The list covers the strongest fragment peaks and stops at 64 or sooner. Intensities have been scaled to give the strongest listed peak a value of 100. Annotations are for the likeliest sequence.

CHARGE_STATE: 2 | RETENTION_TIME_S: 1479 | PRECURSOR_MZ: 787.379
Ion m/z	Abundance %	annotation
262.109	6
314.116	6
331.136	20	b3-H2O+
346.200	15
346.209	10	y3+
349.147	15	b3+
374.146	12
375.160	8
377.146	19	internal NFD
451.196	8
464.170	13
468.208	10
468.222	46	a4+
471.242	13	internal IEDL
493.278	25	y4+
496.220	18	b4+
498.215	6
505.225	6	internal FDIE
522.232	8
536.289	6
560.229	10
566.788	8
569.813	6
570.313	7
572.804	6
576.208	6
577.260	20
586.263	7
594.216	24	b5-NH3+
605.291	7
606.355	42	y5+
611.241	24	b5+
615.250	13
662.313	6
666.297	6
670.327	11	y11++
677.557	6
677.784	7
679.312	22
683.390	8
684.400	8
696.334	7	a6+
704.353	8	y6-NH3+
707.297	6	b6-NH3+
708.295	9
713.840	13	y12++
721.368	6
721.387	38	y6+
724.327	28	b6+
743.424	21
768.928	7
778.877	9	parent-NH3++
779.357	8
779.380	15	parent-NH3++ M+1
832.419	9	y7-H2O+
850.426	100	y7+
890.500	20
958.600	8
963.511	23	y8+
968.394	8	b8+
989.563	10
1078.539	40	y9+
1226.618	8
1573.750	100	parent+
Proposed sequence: FSNFDIEDLFQAK
How sure: 0.99
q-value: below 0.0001
Species: Saccharomyces cerevisiae
Neutral mass: 1572.743 Da
Order not fixed by the main ion series: Q11-K13

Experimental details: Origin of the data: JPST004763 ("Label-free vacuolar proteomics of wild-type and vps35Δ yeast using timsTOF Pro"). Biological source: Saccharomyces cerevisiae. Protease for the digest: trypsin. Instrument for these spectra: timsTOF Pro.